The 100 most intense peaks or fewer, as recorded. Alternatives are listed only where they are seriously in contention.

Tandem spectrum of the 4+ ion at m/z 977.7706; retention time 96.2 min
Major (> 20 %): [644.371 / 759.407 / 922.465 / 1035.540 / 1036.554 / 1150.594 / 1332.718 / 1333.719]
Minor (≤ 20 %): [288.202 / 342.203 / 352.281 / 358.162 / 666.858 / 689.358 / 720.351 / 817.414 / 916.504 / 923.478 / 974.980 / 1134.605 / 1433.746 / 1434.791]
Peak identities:
y2: 288.202
y5: 644.371
y6: 759.407
y7: 922.465
y8: 1035.540
y9: 1134.605
y11: 1332.718
y11^2: 666.858
y12: 1433.746
b3: 342.203
y20-NH3^2: 1150.594
int(IED): 358.162
y11 M+1: 1333.719
Best hit: DLIEDLKSELSSNFEQVILGLMTPTVLYDVQELR
Estimated probability: 90%
Other contenders: nothing close
PTMs: none; Monoisotopic mass: 3907.0176 Da; Matched intensity: 77%; Cleavages seen: 9 of 33; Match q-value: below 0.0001; Organism: Mus musculus; Neutral mass: 3907.053 Da

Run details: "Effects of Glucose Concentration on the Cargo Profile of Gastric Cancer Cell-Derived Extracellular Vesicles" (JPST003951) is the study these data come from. The origin of the sample is Mus musculus. EVs isolated from conditioned media of GAN-KP cells; proteins analysed by LC-MS/MS on a Q Exactive and searched against SwissProt Mus musculus. The sample: strain: GAN-KP gastric cancer cells; material: extracellular vesicles from conditioned medium. Cleavage enzyme: trypsin. MS instrument: Q Exactive.